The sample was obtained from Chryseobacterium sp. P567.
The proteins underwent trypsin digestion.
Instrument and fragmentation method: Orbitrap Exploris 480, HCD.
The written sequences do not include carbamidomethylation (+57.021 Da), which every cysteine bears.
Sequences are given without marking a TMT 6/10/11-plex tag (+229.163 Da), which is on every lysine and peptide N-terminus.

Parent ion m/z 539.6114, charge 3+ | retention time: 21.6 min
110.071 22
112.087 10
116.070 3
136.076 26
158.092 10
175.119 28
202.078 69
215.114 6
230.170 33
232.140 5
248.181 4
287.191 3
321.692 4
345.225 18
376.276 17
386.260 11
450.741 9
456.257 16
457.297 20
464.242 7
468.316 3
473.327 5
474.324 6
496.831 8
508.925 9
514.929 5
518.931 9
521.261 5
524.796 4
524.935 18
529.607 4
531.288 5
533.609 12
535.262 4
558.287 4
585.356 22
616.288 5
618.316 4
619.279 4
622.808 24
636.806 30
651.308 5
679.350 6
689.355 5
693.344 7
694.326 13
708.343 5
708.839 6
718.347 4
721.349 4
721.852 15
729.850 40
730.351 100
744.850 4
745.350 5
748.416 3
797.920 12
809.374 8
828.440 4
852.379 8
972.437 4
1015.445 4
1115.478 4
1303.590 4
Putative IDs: no peptide assigned
Observed mass: 1615.812 Da